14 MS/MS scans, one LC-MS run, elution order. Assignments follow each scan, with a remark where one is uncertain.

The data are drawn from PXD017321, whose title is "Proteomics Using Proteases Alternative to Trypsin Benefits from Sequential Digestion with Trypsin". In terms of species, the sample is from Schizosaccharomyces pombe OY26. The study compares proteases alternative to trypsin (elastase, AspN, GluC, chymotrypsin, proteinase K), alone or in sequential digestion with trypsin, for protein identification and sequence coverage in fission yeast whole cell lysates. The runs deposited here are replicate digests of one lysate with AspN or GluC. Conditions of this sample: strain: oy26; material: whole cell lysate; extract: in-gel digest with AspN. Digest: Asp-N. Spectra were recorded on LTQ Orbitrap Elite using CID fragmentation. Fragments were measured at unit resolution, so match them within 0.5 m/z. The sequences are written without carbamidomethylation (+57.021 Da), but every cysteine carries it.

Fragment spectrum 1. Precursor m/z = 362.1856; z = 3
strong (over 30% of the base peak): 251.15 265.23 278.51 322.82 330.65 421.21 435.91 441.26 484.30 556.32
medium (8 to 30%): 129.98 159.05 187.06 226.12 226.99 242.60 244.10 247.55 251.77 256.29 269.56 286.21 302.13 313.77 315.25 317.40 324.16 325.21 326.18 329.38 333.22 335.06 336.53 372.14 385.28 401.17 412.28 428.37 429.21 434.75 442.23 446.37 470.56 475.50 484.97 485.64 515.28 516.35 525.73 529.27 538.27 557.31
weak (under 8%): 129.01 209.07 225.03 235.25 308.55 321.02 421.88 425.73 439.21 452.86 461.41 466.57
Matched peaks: 441.26: y4 | 556.32: y5 +D | 278.51: y5++ | 421.21: y7++ +VW | 244.10: b2 +DK | 529.27: b4 +VW | 265.23: b4++ | 322.82: b5++ +D | 434.75: b7++ +SH | 484.30: b8++ +V | 226.12: b2-H2O | 325.21: b3-H2O | 425.73: b7-H2O++ | 315.25: a3 | 159.05: imm(W) | 442.23: y4 isotope | 557.31: y5 isotope
ID: DKVWDSHVV (prob. 0.99)
Elemental formula: C49H73N13O15
Bond coverage: 5 of 8
Order taken from the database: D1-K2, V3-W4, S6-H7

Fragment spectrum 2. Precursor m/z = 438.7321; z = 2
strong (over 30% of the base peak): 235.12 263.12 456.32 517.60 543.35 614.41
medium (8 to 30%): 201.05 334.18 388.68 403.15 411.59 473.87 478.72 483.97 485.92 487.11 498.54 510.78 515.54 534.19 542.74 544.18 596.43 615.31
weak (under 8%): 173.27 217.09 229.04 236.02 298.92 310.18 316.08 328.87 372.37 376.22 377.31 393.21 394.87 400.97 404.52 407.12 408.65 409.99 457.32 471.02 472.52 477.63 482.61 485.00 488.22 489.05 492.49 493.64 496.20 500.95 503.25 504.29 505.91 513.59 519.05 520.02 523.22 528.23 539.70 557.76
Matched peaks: 456.32: y4 | 543.35: y5 +S | 614.41: y6 +A | 263.12: b2 +DF | 334.18: b3 +A | 316.08: b3-H2O | 403.15: b4-H2O | 235.12: a2 | 457.32: y4 isotope | 544.18: y5 isotope | 615.31: y6 isotope
ID: DFASPALR (prob. 0.90)
Elemental formula: C39H61N11O12
Bond coverage: 3 of 7
Order taken from the database: D1-F2, P5-R8

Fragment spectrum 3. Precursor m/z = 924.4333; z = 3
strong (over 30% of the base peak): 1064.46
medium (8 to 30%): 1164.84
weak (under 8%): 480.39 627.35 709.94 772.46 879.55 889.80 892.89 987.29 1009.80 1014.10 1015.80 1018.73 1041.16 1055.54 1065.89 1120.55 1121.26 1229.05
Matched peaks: 1015.80: y17++ | 1064.46: y18++ +P | 709.94: y18+++ | 1120.55: y19++ +L | 1229.05: y21++ +ES
ID: DSLESLPSSVTISEETCKPRGCRY (prob. 0.60)

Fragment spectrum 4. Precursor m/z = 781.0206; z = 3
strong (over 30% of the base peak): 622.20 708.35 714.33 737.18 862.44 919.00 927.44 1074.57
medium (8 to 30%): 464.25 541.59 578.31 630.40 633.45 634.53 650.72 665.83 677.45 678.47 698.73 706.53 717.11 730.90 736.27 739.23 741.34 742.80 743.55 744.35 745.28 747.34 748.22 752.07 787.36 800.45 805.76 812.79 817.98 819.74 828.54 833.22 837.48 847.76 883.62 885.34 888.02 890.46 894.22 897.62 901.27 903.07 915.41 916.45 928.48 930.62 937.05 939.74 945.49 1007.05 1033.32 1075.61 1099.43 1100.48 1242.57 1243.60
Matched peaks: 464.25: y4 | 578.31: y5 +N | 677.45: y6 +V | 927.44: y8 +YS | 1074.57: y9 +F | 1242.57: y11 +PA | 622.20: y11++ | 714.33: y13++ +PS | 837.48: y15++ +CS | 888.02: y16++ +T | 915.41: b8 | 1099.43: b10 +PS | 634.53: b12++ +PA | 939.74: b17++ | 747.34: y7-NH3 | 930.62: b17-H2O++ | 828.54: b7 or y15-H2O++ | 678.47: y6 isotope | 916.45: b8 isotope | 928.48: y8 isotope | 1075.61: y9 isotope | 1100.48: b10 isotope | 1243.60: y11 isotope
ID: DPKEPTCSPSPAFYSVNGEMK (prob. 0.99)
Elemental formula: C101H153N25O35S2
Bond coverage: 9 of 20
Order taken from the database: D1-P5, C7-S8, P9-S10, P11-A12, Y14-S15, G18-K21

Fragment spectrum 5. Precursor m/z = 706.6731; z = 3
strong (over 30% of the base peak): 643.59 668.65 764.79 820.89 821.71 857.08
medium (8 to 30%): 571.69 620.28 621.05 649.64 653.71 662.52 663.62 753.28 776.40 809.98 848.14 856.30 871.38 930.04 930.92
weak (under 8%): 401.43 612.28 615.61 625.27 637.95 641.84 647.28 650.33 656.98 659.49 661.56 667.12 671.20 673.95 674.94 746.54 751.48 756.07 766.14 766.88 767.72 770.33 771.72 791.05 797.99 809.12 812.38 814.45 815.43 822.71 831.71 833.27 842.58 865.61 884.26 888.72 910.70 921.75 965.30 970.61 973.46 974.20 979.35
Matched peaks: 643.59: y10++ | 764.79: y12++ +NK | 820.89: y13++ +I | 856.30: y14++ +A | 930.04: y15++ +F | 649.64: y16+++ +S | 668.65: y17+++ +G | 833.27: b8
ID: DGSFAINKGIRMARQMYC (prob. 0.90)
Elemental formula: C89H144N28O26S3
Bond coverage: 7 of 17
Order taken from the database: N7-K8, G9-C18

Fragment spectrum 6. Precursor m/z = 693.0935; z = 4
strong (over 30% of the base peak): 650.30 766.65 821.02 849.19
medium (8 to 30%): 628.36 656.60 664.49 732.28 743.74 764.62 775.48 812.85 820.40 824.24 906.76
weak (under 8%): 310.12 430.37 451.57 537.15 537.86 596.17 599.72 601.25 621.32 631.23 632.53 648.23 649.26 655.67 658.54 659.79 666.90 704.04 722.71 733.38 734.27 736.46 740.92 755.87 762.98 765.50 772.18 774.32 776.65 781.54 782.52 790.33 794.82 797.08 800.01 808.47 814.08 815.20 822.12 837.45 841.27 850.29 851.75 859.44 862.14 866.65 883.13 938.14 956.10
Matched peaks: 775.48: y13++ | 849.19: y14++ +F | 906.76: y15++ +D | 821.02: y20+++ | 310.12: b3 +DGH | 859.44: b7 | 656.60: y11-H2O++ | 824.24: b14-H2O++ | 766.65: y19+++ or y13-H2O++
ID: DGHYVRMVDFYGQPRLYIRSPEA (prob. 0.90)
Elemental formula: C125H185N35O35S
Bond coverage: 5 of 22
Order taken from the database: D1-H3, Y4-M7, Y11-A23

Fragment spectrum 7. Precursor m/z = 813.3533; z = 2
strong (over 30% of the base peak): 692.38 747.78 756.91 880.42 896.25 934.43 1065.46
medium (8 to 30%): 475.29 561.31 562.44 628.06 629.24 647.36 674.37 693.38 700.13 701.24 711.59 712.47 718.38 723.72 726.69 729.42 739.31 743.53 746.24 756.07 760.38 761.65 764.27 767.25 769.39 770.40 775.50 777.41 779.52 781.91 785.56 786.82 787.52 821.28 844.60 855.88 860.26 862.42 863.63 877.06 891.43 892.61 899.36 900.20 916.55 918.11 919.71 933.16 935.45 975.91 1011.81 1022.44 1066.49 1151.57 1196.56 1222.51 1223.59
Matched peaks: 475.29: y6 | 764.27: y8 +CE | 821.28: y9 +G | 934.43: y10 +L | 1065.46: y11 +M | 1196.56: y12 +M | 756.07: y15++ +KSV | 561.31: b5 | 692.38: b6 +M | 862.42: b8 +LG | 1022.44: b9 +C | 1151.57: b10 +E | 1222.51: b11 +A | 674.37: b6-H2O | 777.41: a7 | 693.38: b6 isotope | 935.45: y10 isotope | 1066.49: y11 isotope | 1223.59: b11 isotope
ID: DKSVMMLGCEAGGDGV (prob. 0.99)
Elemental formula: C64H108N18O25S3
Bond coverage: 9 of 15
Order taken from the database: K2-V4, G12-V16

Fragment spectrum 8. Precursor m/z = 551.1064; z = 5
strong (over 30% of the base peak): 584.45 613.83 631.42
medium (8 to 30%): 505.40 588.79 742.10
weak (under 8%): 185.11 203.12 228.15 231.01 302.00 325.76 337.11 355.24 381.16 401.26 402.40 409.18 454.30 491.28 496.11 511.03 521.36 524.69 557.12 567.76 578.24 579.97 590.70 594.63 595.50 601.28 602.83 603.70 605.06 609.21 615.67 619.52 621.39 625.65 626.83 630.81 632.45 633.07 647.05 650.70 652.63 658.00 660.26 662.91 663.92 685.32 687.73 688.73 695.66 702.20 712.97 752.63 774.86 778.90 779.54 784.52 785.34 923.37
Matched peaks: 409.18: y3 +AYR | 779.54: y6 +EIK | 752.63: y13++ | 742.10: y19+++ | 231.01: b2 +DD | 302.00: b3 +A | 401.26: b4 +V
ID: DDAVQSFQKTKEAVALLKEIKAYR (prob. 0.99)
Elemental formula: C123H203N33O38
Bond coverage: 7 of 23
Order taken from the database: S6-K11, E12-K18, E19-K21, A22-R24

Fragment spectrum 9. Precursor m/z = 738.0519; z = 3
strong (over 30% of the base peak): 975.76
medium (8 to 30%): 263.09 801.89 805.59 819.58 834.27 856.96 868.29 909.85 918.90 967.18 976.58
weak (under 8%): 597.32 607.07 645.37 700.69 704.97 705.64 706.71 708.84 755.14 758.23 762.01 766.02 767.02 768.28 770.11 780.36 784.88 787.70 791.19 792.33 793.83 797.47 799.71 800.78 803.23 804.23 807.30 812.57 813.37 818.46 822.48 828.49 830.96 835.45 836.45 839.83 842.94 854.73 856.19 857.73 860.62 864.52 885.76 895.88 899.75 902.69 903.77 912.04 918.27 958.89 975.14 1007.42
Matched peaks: 263.09: y2 +PF | 597.32: b5 | 868.29: b15++ | 918.90: b16++ +T | 975.76: b17++ +N | 909.85: b16-H2O++ or b16-NH3++
ID: DRLLVALGNDKYYNVTNPF (prob. 0.90)
Elemental formula: C101H154N26O30
Bond coverage: 4 of 18
Order taken from the database: D1-V5, A6-V15, P18-F19

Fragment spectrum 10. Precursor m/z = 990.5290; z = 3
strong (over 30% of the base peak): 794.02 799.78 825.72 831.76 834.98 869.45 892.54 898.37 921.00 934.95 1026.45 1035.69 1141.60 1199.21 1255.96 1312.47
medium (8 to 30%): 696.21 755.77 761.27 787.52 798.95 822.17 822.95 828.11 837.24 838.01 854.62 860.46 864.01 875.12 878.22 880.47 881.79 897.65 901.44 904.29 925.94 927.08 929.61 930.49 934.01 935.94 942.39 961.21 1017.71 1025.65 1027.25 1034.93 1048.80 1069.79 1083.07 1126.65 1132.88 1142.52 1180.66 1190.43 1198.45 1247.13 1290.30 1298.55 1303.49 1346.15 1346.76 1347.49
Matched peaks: 901.44: y8 | 880.47: b9 | 878.22: b16++ | 934.95: b17++ +L | 1141.60: b21++ | 799.78: b22+++ +D | 696.21: b7 or b13++
ID: DAANRPALAKLLRYNSLNSPDDLISLE (prob. 0.90)
Elemental formula: C129H213N37O43
Bond coverage: 6 of 26
Order taken from the database: D1-A9, K10-S16, N18-S19, P20-D21, L23-E27

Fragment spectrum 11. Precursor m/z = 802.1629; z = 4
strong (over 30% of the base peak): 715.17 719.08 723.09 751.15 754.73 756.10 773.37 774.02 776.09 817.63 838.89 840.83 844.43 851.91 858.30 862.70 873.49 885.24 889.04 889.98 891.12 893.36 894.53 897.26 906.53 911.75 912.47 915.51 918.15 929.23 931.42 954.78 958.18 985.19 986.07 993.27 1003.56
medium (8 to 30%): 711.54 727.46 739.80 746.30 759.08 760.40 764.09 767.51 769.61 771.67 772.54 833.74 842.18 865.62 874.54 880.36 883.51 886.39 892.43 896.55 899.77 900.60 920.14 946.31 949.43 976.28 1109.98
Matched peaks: none
ID: DHYLGKEMVQNLVHLRFCNPVISHLW (prob. 0.90)
Elemental formula: C146H221N41O37S2
Bond coverage: 0 of 25
Order taken from the database: D1-W26

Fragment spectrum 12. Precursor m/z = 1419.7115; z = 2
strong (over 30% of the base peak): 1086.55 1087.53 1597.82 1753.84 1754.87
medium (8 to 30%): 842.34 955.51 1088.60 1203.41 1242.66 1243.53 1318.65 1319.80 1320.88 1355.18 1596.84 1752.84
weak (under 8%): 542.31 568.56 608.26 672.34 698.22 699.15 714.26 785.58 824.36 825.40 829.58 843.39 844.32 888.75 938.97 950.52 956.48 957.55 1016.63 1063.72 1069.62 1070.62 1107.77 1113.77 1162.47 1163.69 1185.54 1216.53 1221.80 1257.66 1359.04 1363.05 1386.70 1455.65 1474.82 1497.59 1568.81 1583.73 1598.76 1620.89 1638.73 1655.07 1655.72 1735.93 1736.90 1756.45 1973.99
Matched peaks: 829.58: y8 | 1086.55: y10 +PC | 1242.66: y12 +GV | 1497.59: b14 | 1596.84: b15 +V | 1752.84: b17 +GV | 1069.62: y10-NH3 | 950.52: b9-NH3 | 1735.93: b17-NH3 | 1568.81: a15 | 1070.62: y10-NH3 isotope | 1087.53: y10 isotope | 1736.90: b17-NH3 isotope
ID: DYGVPNGYTSMAKLVGVPCGVATQQIL (prob. 0.60)

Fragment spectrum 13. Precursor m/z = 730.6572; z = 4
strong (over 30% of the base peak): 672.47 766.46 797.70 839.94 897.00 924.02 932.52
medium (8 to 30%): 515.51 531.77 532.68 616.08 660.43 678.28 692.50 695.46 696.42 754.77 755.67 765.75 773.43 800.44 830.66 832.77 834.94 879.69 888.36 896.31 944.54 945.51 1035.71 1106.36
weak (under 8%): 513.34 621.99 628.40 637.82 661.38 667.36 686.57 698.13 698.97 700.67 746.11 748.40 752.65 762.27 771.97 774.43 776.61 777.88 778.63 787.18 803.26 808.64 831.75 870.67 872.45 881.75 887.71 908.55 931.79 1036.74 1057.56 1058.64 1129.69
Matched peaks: 839.94: y16++ | 513.34: b5 | 660.43: b6 +F | 773.43: b7 +I | 944.54: b10 +GGG | 695.46: b14++ | 746.11: b15++ +T | 830.66: b8 or y16-H2O++ | 661.38: b6 isotope | 945.51: b10 isotope
ID: DGKVLFIGGGIANFTSPAVTFRAIARALG (prob. 0.90)
Elemental formula: C134H215N37O36
Bond coverage: 7 of 28
Order taken from the database: D1-L5, I11-N13, S16-G29

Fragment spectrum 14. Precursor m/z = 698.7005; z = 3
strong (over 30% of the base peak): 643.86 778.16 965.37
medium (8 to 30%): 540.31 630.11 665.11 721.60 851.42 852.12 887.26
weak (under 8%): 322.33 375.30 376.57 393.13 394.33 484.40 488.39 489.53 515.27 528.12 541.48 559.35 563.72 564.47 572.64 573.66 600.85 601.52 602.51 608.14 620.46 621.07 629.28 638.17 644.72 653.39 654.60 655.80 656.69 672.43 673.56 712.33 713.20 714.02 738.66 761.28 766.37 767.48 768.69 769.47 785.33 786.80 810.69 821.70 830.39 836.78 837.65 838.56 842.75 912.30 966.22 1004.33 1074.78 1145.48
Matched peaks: 393.13: y3 +ARF | 540.31: y4 +F | 653.39: y5 +I | 766.37: y6 +L | 837.65: y7 +A | 572.64: b11++ | 629.28: b12++ +I | 665.11: b13++ +A | 721.60: b14++ +L | 778.16: b15++ +I | 851.42: b16++ +F | 887.26: b17++ +A | 965.37: b18++ +R | 643.86: b18+++ | 541.48: y4 isotope | 767.48: y6 isotope
ID: DEQAAKEAETAIALIFARF (prob. 0.99)
Elemental formula: C94H148N24O30
Bond coverage: 8 of 18
Order taken from the database: D1-A11